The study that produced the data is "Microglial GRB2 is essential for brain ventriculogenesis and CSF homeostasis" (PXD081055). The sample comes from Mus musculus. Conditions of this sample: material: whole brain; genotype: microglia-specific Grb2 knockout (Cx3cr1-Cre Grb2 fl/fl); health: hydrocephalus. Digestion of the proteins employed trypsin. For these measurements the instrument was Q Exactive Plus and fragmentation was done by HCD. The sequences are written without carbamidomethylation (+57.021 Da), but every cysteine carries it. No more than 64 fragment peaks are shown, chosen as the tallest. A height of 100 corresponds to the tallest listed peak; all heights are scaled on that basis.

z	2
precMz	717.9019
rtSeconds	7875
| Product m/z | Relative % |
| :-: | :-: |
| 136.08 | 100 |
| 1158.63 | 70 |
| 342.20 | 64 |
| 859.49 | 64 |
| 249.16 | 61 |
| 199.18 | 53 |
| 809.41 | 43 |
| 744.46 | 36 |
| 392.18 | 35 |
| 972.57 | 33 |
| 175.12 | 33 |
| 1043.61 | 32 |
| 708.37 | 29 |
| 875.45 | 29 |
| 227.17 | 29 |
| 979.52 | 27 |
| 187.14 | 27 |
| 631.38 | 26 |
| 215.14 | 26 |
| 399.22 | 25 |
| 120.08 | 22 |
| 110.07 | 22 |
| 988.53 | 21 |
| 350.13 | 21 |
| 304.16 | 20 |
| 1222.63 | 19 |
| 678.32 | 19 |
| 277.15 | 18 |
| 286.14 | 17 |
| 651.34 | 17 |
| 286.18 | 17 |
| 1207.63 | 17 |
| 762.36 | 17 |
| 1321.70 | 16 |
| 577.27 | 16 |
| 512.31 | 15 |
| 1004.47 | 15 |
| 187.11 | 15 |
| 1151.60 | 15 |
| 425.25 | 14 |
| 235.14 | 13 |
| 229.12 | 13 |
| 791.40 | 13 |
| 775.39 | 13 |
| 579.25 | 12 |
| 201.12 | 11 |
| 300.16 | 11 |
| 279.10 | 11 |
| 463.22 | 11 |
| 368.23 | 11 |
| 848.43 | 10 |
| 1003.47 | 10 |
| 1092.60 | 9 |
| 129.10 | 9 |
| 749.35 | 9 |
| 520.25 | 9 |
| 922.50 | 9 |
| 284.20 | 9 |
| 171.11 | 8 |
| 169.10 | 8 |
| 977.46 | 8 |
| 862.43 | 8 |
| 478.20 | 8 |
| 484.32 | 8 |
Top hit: IYDALDITLIER
Confidence in the match: 0.90
Also possible: -
Monoisotopic mass: 1433.7766 Da
Mass error: +8.8 ppm
Intensity explained: 45%
Bond coverage: 9 of 11
Source protein: Arginine--tRNA ligase, cytoplasmic (Rars1, Q9D0I9)
Residues: 322-333
Species: Mus musculus
Residues whose order the peaks leave open: T8-I10
Interpreted peaks: 136.08: imm Y, 175.12: y1, 249.16: a2, 277.15: b2, 300.16: internal DAL, 304.16: y2, 342.20: internal LDI, 350.13: internal YDA, 392.18: b3, 463.22: b4, 631.38: y5, 744.46: y6, 859.49: y7, 972.57: y8, 1043.61: y9, 1158.63: y10, 1321.70: y11